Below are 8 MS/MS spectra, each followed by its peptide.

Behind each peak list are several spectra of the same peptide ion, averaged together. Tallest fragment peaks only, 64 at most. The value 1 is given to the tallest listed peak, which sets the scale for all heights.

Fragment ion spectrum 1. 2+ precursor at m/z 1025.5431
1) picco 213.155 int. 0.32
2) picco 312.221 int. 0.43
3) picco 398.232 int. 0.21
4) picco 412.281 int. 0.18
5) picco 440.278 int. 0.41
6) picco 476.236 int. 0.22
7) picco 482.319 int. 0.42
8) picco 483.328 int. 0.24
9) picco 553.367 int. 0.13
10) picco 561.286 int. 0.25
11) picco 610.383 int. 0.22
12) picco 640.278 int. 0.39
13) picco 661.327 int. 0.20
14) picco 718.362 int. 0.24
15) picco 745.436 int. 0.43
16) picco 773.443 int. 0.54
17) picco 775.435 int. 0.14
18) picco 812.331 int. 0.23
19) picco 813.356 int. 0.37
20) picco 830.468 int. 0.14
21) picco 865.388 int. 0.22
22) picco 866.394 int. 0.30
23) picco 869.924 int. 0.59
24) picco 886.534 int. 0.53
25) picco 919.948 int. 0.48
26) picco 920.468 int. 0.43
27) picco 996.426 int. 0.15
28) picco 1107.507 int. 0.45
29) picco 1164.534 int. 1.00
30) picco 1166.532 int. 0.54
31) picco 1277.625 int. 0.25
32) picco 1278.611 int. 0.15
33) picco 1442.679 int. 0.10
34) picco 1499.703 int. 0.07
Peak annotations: [(213.155, "b2"), (312.221, "b3"), (482.319, "b5"), (483.328, "b5 isotope"), (553.367, "b6"), (610.383, "b7"), (661.327, "y5"), (718.362, "y6"), (773.443, "b8"), (813.356, "y15^2+"), (865.388, "y7"), (869.924, "y16^2+"), (886.534, "b9"), (1107.507, "y9"), (1164.534, "y10"), (1277.625, "y11"), (1278.611, "y11 isotope")]
Putative IDs:
#1 LVVIGAGYIGLEM(+15.99)GSVWNR (99%)

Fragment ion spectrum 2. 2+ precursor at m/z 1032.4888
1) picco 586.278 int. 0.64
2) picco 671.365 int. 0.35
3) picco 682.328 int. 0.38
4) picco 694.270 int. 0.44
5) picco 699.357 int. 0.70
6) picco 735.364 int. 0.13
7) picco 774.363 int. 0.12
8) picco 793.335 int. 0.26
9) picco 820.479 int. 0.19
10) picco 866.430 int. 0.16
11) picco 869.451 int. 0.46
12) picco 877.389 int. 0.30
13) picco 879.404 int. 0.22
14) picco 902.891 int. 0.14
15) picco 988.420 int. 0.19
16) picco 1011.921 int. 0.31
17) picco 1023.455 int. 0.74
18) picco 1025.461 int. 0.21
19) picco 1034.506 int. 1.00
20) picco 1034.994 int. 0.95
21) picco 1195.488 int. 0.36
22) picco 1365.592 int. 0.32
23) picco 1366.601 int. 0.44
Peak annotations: [(586.278, "b6"), (671.365, "a7"), (682.328, "b7-17"), (694.270, "y6"), (699.357, "b7"), (793.335, "y7"), (869.451, "b9"), (1023.455, "parent-18^2+"), (1195.488, "y10"), (1365.592, "y12"), (1366.601, "y12 isotope")]
Putative IDs:
#1 NTGVDVIGLDWTVDMTDGR (90%)

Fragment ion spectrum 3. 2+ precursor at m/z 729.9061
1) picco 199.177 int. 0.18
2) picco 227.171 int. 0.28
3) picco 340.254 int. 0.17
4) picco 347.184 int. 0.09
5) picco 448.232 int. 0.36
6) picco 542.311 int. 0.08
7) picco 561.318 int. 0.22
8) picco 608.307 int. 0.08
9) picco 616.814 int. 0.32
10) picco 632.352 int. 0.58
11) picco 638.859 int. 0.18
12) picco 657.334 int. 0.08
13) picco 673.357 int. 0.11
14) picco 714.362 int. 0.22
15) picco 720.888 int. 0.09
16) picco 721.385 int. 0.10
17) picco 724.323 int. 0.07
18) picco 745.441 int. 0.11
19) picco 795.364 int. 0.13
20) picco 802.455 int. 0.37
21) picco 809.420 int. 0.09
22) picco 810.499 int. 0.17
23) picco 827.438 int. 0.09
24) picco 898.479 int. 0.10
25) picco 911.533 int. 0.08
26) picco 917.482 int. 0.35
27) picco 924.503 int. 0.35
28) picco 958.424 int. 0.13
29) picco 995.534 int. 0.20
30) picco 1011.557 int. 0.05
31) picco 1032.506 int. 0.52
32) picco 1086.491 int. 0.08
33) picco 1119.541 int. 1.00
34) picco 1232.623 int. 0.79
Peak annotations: [(199.177, "a2"), (227.171, "b2"), (340.254, "b3"), (347.184, "y3"), (448.232, "y4"), (542.311, "b5"), (561.318, "y5"), (608.307, "y12-17^2+"), (616.814, "y12^2+"), (632.352, "y6"), (657.334, "b6"), (673.357, "y13^2+"), (714.362, "b7"), (720.888, "parent-18^2+"), (721.385, "parent-17^2+"), (745.441, "y7"), (802.455, "y8"), (809.420, "b8-18"), (827.438, "b8"), (898.479, "b9"), (917.482, "y9"), (1011.557, "b10"), (1032.506, "y10"), (1119.541, "y11"), (1232.623, "y12")]
Putative IDs:
#1 LILSDDGIAITAEK (99%)

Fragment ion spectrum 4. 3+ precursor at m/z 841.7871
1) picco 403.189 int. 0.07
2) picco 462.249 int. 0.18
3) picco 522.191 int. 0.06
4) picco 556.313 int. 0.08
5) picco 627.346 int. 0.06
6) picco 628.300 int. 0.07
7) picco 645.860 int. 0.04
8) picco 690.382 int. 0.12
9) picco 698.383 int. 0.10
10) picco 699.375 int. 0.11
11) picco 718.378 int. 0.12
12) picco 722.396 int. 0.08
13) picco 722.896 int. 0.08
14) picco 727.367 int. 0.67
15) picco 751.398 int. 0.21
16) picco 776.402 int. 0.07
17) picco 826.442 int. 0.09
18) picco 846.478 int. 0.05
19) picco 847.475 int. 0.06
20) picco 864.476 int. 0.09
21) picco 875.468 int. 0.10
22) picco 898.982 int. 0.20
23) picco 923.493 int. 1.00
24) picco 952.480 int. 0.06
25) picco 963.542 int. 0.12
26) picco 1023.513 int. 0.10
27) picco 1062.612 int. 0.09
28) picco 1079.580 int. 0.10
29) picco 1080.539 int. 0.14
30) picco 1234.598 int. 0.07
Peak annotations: [(403.189, "b4"), (462.249, "y11^2+"), (556.313, "y6"), (627.346, "y7"), (628.300, "b7"), (698.383, "y8"), (699.375, "a8"), (722.396, "y17^2+"), (722.896, "y17^2+ isotope"), (727.367, "b8"), (826.442, "y10"), (898.982, "y22^2+"), (923.493, "y11"), (952.480, "b11"), (1023.513, "b12"), (1079.580, "y13"), (1080.539, "b13"), (1234.598, "b15")]
Putative IDs:
#1 PTGFPAGVPGAAGPGPIGVPGAAAAAAAPR (90%)

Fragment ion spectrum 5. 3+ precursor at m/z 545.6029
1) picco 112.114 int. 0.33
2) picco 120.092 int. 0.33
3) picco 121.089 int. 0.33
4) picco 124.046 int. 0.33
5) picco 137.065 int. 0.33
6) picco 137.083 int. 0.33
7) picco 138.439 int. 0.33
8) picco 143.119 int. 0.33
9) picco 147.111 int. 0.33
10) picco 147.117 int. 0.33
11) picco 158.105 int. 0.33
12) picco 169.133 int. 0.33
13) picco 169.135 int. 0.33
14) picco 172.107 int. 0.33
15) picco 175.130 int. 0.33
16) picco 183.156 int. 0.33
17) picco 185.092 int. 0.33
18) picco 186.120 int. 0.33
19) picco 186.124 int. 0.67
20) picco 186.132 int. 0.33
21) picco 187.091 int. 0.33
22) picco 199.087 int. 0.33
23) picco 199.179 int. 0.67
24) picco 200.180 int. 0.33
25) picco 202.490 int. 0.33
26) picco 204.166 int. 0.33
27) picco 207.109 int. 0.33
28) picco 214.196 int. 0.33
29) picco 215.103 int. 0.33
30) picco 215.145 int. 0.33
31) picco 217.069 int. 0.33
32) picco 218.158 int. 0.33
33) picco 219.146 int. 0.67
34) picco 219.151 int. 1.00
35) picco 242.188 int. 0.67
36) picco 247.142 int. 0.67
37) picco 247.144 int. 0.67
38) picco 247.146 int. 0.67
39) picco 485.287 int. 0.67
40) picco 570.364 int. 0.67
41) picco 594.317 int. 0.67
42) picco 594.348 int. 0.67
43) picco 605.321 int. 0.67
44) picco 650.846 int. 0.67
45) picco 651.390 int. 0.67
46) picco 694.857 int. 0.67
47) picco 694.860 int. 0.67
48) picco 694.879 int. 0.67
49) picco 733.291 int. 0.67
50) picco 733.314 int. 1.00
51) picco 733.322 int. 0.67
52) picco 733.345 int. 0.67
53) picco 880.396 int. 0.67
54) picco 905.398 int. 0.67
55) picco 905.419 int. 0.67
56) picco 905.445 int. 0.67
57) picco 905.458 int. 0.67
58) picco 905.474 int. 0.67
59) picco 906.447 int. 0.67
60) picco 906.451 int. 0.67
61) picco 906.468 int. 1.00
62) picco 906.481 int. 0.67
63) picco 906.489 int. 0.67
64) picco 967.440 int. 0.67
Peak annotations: [(147.111, "y1"), (199.179, "a2"), (218.158, "y2"), (733.345, "y7"), (880.396, "y8"), (967.440, "y9")]
Putative IDs:
#1 LLADLAASM(+15.99)DEGDVAK (90%)

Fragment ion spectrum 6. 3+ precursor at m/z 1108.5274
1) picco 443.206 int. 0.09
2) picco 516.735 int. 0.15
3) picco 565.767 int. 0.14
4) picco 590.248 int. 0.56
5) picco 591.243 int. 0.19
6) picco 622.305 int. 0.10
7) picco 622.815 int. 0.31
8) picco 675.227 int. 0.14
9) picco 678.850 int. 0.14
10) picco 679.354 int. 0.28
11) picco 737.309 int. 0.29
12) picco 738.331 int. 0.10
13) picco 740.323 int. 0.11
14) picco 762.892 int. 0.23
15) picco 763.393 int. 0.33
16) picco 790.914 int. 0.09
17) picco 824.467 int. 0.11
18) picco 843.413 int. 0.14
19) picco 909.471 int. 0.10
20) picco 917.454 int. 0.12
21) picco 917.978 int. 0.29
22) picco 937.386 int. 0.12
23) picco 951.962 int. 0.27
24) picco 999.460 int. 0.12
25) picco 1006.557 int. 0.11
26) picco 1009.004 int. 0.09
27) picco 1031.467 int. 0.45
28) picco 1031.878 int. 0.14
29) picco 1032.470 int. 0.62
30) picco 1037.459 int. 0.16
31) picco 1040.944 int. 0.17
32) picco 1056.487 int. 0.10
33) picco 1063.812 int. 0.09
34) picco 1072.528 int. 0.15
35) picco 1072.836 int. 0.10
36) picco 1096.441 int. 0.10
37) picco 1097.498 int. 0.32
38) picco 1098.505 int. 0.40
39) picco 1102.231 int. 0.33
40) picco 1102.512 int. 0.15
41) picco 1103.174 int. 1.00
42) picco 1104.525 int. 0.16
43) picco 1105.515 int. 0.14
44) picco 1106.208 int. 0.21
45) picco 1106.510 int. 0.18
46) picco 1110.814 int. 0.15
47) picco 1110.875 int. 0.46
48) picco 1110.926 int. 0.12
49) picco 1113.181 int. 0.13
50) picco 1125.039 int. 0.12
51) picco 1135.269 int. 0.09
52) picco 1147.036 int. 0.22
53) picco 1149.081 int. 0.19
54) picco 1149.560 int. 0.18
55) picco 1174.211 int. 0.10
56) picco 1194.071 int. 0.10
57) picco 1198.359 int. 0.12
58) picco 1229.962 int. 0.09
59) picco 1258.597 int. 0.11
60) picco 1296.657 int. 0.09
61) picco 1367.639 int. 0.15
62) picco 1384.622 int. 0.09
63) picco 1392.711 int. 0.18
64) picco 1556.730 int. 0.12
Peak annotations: [(565.767, "y10^2+"), (590.248, "b5"), (591.243, "b5 isotope"), (622.305, "y11^2+"), (678.850, "y12^2+"), (737.309, "b6"), (762.892, "y14^2+"), (763.393, "y14^2+ isotope"), (937.386, "b8"), (951.962, "y17^2+"), (1031.467, "y9"), (1037.459, "y27^3+"), (1072.528, "y19^2+"), (1102.512, "parent-18^3+"), (1194.071, "y21^2+"), (1258.597, "y22^2+"), (1367.639, "y24^2+")]
Putative IDs:
#1 NVDNFFAENEQIAFC(+57.02)PAIIVPGIHYSDDK (90%)

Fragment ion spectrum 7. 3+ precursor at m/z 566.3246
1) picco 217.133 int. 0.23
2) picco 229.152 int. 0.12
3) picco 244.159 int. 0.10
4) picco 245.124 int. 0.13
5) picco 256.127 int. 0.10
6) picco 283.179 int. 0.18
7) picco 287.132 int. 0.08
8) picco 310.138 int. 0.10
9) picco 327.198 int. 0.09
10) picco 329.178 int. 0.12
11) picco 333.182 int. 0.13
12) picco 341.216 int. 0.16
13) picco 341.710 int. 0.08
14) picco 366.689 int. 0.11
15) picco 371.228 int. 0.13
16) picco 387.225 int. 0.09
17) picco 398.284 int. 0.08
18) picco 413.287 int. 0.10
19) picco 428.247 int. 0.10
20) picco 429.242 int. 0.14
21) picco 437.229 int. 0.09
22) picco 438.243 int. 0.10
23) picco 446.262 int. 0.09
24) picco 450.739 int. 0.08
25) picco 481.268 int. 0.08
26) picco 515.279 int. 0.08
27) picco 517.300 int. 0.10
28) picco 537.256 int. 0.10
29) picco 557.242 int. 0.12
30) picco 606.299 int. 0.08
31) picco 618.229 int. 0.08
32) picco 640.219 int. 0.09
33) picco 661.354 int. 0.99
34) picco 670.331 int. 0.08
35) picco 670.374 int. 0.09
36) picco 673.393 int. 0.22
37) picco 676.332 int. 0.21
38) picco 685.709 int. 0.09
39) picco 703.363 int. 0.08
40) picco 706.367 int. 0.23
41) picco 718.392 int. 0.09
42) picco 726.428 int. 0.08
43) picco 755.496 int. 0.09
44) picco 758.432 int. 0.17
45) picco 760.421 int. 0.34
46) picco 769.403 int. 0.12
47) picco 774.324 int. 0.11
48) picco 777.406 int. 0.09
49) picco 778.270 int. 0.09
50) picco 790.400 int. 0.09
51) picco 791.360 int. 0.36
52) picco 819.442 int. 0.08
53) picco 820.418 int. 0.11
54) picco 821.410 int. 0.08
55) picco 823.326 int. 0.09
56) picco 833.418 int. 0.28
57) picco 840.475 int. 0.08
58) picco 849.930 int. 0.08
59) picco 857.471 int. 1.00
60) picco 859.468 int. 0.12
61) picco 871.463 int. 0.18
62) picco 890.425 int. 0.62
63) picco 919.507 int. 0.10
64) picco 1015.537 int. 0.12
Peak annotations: [(245.124, "y2-17"), (256.127, "int SAP"), (327.198, "int VGAV"), (329.178, "int GSAI"), (333.182, "y3"), (341.216, "b4"), (428.247, "y4-18"), (429.242, "y9^2+"), (446.262, "y4"), (517.300, "y5"), (661.354, "y7"), (760.421, "y8"), (840.475, "b9"), (857.471, "y9"), (919.507, "b10-18"), (1015.537, "y11")]
Putative IDs:
#1 LVGAVLESAPVGSAIASR (90%)

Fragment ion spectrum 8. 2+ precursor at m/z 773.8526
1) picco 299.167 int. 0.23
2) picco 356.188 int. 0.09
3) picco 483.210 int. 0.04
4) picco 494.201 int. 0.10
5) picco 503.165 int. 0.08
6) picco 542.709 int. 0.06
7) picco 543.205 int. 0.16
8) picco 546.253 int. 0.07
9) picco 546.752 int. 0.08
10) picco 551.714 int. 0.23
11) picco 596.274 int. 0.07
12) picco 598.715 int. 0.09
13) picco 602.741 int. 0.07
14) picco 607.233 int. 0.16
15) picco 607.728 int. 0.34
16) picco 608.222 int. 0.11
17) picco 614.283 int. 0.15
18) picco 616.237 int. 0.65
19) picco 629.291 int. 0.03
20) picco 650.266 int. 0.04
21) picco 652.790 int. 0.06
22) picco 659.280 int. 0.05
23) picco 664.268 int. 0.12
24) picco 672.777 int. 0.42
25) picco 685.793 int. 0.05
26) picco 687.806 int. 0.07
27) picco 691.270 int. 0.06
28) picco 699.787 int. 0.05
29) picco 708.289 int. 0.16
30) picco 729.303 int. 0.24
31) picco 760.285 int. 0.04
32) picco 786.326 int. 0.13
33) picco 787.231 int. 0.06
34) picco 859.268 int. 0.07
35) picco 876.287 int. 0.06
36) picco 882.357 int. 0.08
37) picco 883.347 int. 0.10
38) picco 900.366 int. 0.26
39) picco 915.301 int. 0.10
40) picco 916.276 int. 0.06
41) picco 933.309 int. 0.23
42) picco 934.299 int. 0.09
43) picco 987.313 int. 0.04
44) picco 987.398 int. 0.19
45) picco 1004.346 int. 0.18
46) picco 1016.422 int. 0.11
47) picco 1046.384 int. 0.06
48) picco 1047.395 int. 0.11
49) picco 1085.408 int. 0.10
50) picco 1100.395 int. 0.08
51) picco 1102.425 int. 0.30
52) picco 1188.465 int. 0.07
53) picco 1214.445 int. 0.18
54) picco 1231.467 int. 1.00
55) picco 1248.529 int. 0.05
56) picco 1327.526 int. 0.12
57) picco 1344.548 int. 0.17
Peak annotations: [(299.167, "b3"), (356.188, "b4"), (483.210, "b6-17"), (596.274, "b7-18"), (614.283, "b7"), (729.303, "b8"), (786.326, "b9"), (882.357, "b10-18"), (883.347, "b10-17"), (900.366, "b10"), (987.398, "b11"), (1085.408, "b12-17"), (1102.425, "b12"), (1214.445, "b13-17"), (1231.467, "b13"), (1248.529, "y13"), (1327.526, "b14-17"), (1344.548, "b14")]
Putative IDs:
#1 NLAGGSNDGNSDELAL (99%)

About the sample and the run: The sample was obtained from Zea mays. MS2 fragmentation method: CID.